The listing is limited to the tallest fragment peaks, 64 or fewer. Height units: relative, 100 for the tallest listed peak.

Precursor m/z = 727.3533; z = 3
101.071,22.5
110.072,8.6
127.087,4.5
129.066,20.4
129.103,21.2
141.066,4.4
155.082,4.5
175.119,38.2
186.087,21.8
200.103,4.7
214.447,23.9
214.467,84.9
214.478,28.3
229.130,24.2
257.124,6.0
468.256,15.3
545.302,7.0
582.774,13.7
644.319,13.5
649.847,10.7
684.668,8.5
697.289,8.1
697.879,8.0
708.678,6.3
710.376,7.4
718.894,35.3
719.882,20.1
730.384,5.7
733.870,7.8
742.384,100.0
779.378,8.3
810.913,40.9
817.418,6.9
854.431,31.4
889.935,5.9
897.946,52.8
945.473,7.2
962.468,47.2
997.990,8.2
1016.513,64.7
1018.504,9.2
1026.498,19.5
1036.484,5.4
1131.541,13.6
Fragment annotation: 742.384 -> y13++, 1016.513 -> y9+, 897.946 -> y16++, 962.468 -> y17++, 810.913 -> y14++, 175.119 -> y1+, 854.431 -> y15++, 229.130 -> a4+, 101.071 -> a2+, 186.087 -> b3+, 129.066 -> b2+, 1026.498 -> y19++, 468.256 -> internal PVRN(+0.98), 582.774 -> b12++, 1131.541 -> y10+, 644.319 -> y11++, 110.072 -> imm. H, 684.668 -> y19+++, 997.990 -> y18++, 697.289 -> b8+, 733.870 -> y13-NH3++, 945.473 -> y8+, 545.302 -> y4+, 817.418 -> y7+, 257.124 -> b4+, 730.384 -> y6+, 200.103 -> internal AQ
Leading candidate: GAGAESSHPVRN(+0.98)AQSNALQER [almost certain, 99%]
Mods: deamidation on N12
Chemical formula: C87H142N32O34
Mass error: +0.7 ppm
Share of listed intensity explained: 68%
Cleavages seen: 15 of 20
Protein match: Cation-independent mannose-6-phosphate receptor (IGF2R, P11717)
Protein positions: 2426-2446
Residues whose order the peaks leave open: G1-A2, P9-V10, N16-A17, L18-E20

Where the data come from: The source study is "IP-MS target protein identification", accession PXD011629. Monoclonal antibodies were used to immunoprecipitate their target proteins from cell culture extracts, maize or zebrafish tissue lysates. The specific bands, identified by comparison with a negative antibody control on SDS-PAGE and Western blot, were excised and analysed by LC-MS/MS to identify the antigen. Recorded for this sample: material: SDS-PAGE gel band of immunoprecipitate; treatment: immunoprecipitation with monoclonal antibody; extract: antibody pull-down, in-gel digest. Protease used: trypsin. The data were collected using HCD fragmentation.